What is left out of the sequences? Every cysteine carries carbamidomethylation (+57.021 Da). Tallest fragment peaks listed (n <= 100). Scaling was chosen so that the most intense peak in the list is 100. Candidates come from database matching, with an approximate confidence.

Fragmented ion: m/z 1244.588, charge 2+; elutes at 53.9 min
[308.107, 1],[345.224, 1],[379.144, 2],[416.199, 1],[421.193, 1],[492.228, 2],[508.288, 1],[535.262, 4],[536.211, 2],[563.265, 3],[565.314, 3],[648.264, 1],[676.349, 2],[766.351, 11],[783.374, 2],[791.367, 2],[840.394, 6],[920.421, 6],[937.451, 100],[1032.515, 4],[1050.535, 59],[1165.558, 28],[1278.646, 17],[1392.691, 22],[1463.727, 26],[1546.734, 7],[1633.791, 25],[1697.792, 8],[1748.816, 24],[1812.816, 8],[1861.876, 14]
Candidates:
- LAACFLDSM[Oxidation]ANLDLPGW[Dioxidation]GYGIR (confidence 90%)
Modifications: oxidation on M9 and dioxidation on W17 | Elemental formula: C110H166N28O34S2 | Calculated mass: 2487.1563 Da | Intensity explained: 92% | Bond coverage: 15 of 21 | Precursor neutral mass: 2487.161 Da | Order not shown by the fragments: L1-C4, S8-M9, G20-R22
Assignments: 345.224: y3, 508.288: y4, 565.314: y5, 783.374: y6, 840.394: y7, 937.451: y8, 1050.535: y9, 1165.558: y10, 1278.646: y11, 1392.691: y12, 1463.727: y13, 1697.792: y15, 1812.816: y16, 416.199: b4, 563.265: b5, 676.349: b6, 791.367: b7, 766.351: y6-NH3, 920.421: y8-NH3, 1633.791: y15-CH4SO, 1748.816: y16-CH4SO, 308.107: internal CF, 379.144: internal ACF, 421.193: internal CFL, 492.228: internal ACFL

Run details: Sample from Polytomella sp. SAG 198.80. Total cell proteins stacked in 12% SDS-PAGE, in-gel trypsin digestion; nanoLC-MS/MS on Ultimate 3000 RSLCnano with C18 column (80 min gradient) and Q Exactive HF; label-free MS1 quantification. Experimental condition: strain: SAG 198.80; material: cells; medium: HBP medium with butyrate (1 gC/L); time: exponential growth phase. Proteolytic enzyme: trypsin. MS used: Q Exactive HF.